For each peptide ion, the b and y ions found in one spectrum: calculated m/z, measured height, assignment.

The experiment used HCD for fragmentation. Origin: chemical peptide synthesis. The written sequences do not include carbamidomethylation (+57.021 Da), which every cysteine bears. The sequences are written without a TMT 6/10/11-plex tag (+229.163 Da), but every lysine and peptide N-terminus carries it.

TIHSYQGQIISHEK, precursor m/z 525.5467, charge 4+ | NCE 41
291.184 51 b3++
321.692 28 y3++
331.218 45 b1
334.700 45 b4++
376.276 73 y1
416.232 14 b5++
421.750 7 y5++
444.302 100 b2
478.292 4 y6++
480.261 33 b6++
505.318 88 y2
508.772 40 b7++
570.832 7 y8++
572.801 34 b8++
575.304 2 b13+++
581.361 28 b3
629.343 5 b9++
634.862 2 y9++
642.377 38 y3
668.393 19 b4
716.393 3 y10++
729.409 64 y4
831.456 13 b5
842.493 23 y5
955.577 3 y6
959.515 2 b6
1016.536 6 b7
1140.657 2 y8
1144.595 4 b8

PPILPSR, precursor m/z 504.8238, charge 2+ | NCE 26
175.119 86 y1
327.223 7 b1
359.204 18 y3
472.288 9 y4
537.360 30 b3
650.444 100 b4
682.425 53 y6
834.529 36 b6

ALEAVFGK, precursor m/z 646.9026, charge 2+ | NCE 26
301.207 55 b1
376.276 14 y1
414.291 45 b2
433.297 56 y2
543.334 75 b3
580.366 100 y3
614.371 59 b4
679.434 50 y4
713.440 87 b5
750.471 71 y5
860.508 38 b6
879.514 50 y6
917.529 8 b7
992.598 45 y7

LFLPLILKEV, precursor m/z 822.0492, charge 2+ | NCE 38
343.254 64 b1
490.323 100 b2
603.407 76 b3
604.387 35 y3
698.988 12 b8++
717.471 29 y4
763.510 15 b9++
830.555 14 y5
926.628 15 b6
1039.712 13 b7
1040.692 84 y7
1153.776 12 y8
1300.844 18 y9

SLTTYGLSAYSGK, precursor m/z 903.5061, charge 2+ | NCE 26
317.202 39 b1
376.276 50 y1
430.286 54 b2
433.297 38 y2
520.329 62 y3
531.334 55 b3
632.382 63 b4
683.393 51 y4
754.430 41 y5
795.445 64 b5
841.462 86 y6
852.466 39 b6
954.546 25 y7
965.551 66 b7
1011.567 100 y8
1052.583 31 b8
1123.620 26 b9
1174.631 56 y9
1275.678 45 y10
1286.683 23 b10
1373.715 16 b11
1376.726 43 y11
1430.736 18 b12
1489.810 18 y12

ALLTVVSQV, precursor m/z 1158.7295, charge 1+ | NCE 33
246.145 1 y2
301.207 24 b1
333.177 2 y3
414.291 49 b2
527.375 62 b3
628.423 100 b4
727.492 92 b5
826.560 77 b6
913.592 27 b7
1041.651 9 b8

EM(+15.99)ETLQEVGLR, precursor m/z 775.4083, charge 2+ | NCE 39
175.119 100 y1
288.203 7 y2
345.224 21 y3
359.213 84 b1
444.293 93 y4
506.248 5 b2
573.336 13 y5
635.291 8 b3
701.394 16 y6
736.339 15 b4
814.478 30 y7
849.423 14 b5
915.526 32 y8
977.481 9 b6
1044.568 24 y9
1106.524 12 b7
1191.604 3 y10
1205.592 3 b8
1262.614 4 b9